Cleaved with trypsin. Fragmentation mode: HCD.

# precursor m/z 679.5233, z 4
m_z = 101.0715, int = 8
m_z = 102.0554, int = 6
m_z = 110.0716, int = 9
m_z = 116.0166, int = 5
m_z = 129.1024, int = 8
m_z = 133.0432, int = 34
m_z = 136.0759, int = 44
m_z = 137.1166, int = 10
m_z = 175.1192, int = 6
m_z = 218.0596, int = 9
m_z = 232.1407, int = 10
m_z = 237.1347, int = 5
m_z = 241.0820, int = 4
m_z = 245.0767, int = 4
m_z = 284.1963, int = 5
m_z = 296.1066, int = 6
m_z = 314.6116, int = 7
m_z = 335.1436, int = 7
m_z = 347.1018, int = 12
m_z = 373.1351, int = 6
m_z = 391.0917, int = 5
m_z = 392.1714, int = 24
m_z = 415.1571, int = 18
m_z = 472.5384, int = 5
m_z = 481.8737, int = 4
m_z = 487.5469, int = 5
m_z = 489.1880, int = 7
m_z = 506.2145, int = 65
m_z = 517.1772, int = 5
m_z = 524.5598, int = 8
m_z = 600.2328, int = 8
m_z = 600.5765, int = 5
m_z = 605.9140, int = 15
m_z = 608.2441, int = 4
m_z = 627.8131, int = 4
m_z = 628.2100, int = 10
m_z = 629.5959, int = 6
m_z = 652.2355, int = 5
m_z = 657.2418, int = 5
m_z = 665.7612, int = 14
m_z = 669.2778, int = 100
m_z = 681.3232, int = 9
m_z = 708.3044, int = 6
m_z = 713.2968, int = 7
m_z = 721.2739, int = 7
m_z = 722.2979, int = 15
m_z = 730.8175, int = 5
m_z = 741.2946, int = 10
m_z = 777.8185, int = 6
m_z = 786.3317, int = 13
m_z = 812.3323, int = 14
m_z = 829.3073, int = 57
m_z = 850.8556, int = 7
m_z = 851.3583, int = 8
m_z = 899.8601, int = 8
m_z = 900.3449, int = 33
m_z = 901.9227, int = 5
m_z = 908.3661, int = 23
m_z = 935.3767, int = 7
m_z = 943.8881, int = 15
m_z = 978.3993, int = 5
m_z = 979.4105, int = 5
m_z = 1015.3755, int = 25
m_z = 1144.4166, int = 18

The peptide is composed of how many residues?
23 residues.

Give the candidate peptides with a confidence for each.
  C(cam)GESGHLAKDC(cam)DLQEDAC(cam)YNC(cam)GR (prob. 0.99)

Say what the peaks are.
ion	m/z
y1	175.1192
y2	232.1407
y3	392.1714
y4	506.2145
y5	669.2778
y5^2	335.1436
y6	829.3073
y6^2	415.1571
y7	900.3449
y8	1015.3755
y9	1144.4166
b2	218.0596
b3	347.1018
b6	628.2100
b6^2	314.6116
b7	741.2946
b8	812.3323
b11^2	608.2441
b12^2	665.7612
b13^2	722.2979
b13^3	481.8737
b14^2	786.3317
b14^3	524.5598
b15^2	850.8556
b16^2	908.3661
b16^3	605.9140
b17^2	943.8881
b17^3	629.5959
y4-NH3	489.1880
b12-NH3^2	657.2418
b13-H2O^2	713.2968
b14-NH3^2	777.8185
b16-NH3^2	899.8601
b17-NH3^2	935.3767
a1	133.0432
ED internal	245.0767
QED internal	373.1351
DC(cam)D internal	391.0917
immonium Q	101.0715
immonium E	102.0554
immonium H	110.0716
immonium Y	136.0759
b15^2 M+1	851.3583